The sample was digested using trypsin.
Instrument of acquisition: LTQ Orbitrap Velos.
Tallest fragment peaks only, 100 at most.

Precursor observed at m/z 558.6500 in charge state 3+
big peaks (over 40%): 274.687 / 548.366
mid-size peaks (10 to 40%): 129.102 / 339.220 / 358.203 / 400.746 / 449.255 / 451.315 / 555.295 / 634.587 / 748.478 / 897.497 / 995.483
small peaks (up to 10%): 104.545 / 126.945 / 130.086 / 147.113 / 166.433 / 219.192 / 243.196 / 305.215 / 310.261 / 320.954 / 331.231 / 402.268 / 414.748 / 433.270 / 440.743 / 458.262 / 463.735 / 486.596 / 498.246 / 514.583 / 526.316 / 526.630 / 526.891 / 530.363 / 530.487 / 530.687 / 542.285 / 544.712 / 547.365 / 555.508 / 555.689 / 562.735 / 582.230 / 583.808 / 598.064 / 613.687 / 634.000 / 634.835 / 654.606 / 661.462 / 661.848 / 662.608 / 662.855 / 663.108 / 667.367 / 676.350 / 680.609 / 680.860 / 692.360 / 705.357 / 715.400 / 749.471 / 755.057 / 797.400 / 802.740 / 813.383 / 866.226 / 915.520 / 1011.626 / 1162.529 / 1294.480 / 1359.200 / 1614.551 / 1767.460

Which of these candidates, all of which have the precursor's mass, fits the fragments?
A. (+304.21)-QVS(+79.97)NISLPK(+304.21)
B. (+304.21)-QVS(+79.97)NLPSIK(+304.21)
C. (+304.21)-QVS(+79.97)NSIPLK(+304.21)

The peptide is (+304.21)-QVS(+79.97)NISLPK(+304.21) (A). b and y ions with a match: 8 for A, 4 for B and 5 for C.

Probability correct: 99%
Fragment matches: 548.366: y2, 274.687: y2 2+, 995.483: b6-H2O, 748.478: y4, 451.315: y1, 715.400: b4-H3PO4, 331.231: y3 2+, 433.270: b1, 813.383: b4, 915.520: b6-H3PO4, 661.462: y3